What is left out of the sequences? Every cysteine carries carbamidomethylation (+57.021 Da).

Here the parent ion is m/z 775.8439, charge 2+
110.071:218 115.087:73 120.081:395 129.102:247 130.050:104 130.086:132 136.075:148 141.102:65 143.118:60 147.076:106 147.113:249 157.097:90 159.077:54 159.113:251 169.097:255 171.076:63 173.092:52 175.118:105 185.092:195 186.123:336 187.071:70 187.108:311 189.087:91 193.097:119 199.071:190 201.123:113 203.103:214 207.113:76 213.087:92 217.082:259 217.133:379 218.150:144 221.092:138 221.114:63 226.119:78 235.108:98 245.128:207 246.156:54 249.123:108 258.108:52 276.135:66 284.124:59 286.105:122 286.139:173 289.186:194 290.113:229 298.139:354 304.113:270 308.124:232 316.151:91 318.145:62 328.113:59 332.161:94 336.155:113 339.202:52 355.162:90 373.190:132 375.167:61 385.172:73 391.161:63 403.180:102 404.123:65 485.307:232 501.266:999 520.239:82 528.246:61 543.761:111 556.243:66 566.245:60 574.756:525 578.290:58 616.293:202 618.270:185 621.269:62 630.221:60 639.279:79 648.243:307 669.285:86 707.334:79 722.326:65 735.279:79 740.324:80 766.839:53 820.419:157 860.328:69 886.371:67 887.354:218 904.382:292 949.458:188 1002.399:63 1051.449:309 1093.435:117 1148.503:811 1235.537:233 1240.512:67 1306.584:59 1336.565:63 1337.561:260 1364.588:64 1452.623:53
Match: VSESPFQCDPDAAK - confident
Mods: only the fixed ones | Elemental formula: C65H99N17O25S | Monoisotopic mass: 1549.6719 Da | Mass error: +0.9 ppm | Bond coverage: 10 of 13 | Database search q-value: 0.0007 | Organism: Bos taurus | Specificity: one end was not made by the enzyme | Stretches of unproven order: V1-S2, Q7-C8, P10-D11
Marked peaks: y1 147.113; y2 218.150; y3 289.186; y5 501.266; y6 616.293; y8 904.382; y9 1051.449; y10 1148.503; y10^2+ 574.756; y11 1235.537; y11^2+ 618.270; y12 1364.588; b2 187.108; b3 316.151; b4 403.180; y1-H2O 129.102; y1-NH3 130.086; y2-NH3 201.123; y8-H2O 886.371; y8-NH3 887.354; y10-NH3^2+ 566.245; b2-H2O 169.097; b3-H2O 298.139; b4-H2O 385.172; a2 159.113; parent-H2O^2+ 766.839; int SP-CO 157.097; int DA-CO 159.077; int SP 185.092; int DA 187.071; int SE-CO 189.087; int SE-H2O 199.071; int DP 213.087; int SE 217.082; int PF-CO 217.133; int PF 245.128; int DAA 258.108; int FQ 276.135; int PDA 284.124; int SES-H2O 286.105; int SES 304.113; int DPD 328.113; int SPF 332.161; int PDAA 355.162; int PFQ 373.190; int QCD 404.123; int PFQCD 648.243; F immonium 120.081

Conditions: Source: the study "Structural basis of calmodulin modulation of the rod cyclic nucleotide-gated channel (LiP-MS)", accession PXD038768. Derived from Bos taurus. The sample: material: rod outer segment membranes. Peptides were produced with trypsin as the protease. The mass spectrometer used was Orbitrap Exploris 480, with HCD as the fragmentation method.